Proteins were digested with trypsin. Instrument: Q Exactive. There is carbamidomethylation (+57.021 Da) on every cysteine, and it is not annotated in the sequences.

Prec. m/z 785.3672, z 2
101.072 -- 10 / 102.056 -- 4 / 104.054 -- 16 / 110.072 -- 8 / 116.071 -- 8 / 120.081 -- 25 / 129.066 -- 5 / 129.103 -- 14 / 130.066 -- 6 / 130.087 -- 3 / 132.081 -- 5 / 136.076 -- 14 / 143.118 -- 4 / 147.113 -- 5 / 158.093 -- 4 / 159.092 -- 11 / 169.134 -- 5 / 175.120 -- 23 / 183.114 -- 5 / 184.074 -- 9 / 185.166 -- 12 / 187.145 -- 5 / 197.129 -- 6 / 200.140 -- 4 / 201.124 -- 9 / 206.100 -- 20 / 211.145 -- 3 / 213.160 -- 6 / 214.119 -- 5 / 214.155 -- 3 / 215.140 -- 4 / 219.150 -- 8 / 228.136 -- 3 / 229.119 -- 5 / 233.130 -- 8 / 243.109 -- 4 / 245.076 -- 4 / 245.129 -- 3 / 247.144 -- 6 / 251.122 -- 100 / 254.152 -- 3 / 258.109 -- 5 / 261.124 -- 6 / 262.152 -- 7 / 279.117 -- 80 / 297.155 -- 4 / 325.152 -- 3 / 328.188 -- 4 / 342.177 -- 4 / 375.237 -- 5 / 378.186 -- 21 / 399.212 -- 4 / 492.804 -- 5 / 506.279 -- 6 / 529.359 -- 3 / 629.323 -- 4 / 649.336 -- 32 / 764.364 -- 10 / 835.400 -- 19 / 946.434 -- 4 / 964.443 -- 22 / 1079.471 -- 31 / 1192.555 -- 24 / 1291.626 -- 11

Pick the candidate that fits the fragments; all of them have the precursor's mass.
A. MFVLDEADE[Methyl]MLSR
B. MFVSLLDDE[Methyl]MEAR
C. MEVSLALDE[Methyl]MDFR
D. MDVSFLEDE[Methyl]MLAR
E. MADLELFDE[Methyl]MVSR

Answer: A
The number of matched b and y ions is 13 for A, 5 for B, 1 for C, 1 for D and 2 for E.

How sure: high, 90%
Ion assignments:
- 175.12: y1
- 262.15: y2
- 375.24: y3
- 506.28: y4
- 649.34: y5
- 764.36: y6
- 835.40: y7
- 964.44: y8
- 1079.47: y9
- 1192.56: y10
- 1291.63: y11
- 279.12: b2
- 378.19: b3
- 158.09: y1-NH3
- 946.43: y8-H2O
- 251.12: a2
- 183.11: int. LS-H2O
- 185.17: int. VL-CO
- 201.12: int. LS
- 213.16: int. VL
- 219.15: int. FV-CO
- 229.12: int. LD
- 245.08: int. DE
- 247.14: int. FV
- 328.19: int. VLD
- 102.06: Imm-E
- 104.05: Imm-M
- 120.08: Imm-F